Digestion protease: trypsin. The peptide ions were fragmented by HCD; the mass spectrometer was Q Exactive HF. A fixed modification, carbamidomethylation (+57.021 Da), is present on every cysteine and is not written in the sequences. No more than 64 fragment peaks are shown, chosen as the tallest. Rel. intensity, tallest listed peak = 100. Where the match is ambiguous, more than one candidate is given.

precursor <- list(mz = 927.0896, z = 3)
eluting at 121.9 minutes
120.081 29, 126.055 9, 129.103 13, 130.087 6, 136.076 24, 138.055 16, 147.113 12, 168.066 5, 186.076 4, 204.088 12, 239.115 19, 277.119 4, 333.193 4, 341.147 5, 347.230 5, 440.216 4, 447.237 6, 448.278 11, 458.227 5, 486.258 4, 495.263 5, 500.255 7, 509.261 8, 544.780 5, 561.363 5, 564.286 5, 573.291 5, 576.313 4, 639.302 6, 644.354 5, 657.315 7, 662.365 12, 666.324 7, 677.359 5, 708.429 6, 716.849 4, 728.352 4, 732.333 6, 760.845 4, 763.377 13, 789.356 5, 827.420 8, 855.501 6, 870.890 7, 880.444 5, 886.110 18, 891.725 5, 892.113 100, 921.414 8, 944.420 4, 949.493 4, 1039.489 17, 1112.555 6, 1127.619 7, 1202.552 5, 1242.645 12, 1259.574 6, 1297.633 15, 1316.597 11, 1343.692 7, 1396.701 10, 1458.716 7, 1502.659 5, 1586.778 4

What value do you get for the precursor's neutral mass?
2778.247 Da, found by subtracting 1.00728 from the m/z and multiplying the difference by 3.

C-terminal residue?
Lysine, written K.

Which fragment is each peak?
immonium F: 120.081
immonium Y: 136.076
b4-NH3^2+: 239.115
y8: 1039.489
y1-H2O: 129.103
y6: 763.377
y1: 147.113
y11: 1316.597
b7: 827.420
precursor-NH3^3+: 921.414
b16^2+: 870.890
b5: 657.315
y1-NH3: 130.087
b13^2+: 732.333
y10: 1259.574
b11^2+: 639.302
y3: 447.237
y13: 1502.659
b15^2+: 789.356
y9: 1202.552
b6: 728.352
y2: 333.193
b17^2+: 944.420
b14^2+: 760.845

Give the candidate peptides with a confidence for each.
KNNHYAVSSFEGEGGYFESTQNWK [0.99]